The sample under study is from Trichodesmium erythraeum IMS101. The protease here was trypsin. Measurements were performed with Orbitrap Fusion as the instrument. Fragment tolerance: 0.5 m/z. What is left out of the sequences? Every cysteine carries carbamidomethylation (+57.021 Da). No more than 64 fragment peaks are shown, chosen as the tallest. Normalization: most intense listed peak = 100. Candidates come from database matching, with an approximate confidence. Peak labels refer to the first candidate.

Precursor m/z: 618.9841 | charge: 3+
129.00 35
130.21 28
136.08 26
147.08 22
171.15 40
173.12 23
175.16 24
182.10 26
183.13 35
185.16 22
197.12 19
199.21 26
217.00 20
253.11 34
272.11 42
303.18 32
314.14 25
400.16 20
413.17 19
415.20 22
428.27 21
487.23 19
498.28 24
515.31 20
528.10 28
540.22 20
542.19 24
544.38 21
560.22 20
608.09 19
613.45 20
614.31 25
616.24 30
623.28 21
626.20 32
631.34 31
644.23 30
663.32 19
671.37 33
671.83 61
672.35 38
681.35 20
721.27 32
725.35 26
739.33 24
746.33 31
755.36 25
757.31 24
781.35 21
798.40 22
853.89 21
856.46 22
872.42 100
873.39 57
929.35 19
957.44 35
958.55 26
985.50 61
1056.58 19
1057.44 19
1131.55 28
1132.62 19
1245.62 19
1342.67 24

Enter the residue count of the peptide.
It contains 16 residues.

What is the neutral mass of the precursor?
The expression (m/z − 1.00728) × 3 evaluates to 1853.930 Da.

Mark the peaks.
{"147.08": "y1", "631.34": "y5", "428.27": "y7++", "1131.55": "y9", "623.28": "y10++", "671.83": "y11++", "721.27": "y12++", "199.21": "b2", "415.20": "b4", "798.40": "b14++", "129.00": "y1-H2O", "171.15": "a2", "272.11": "a3", "544.38": "y4 or b10++", "1132.62": "y9 M+1"}

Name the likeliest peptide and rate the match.
TPTDVPLFESHSHFIK
Certainty: 0.99

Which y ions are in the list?
y1, y5, y7, y9, y10, y11 and y12.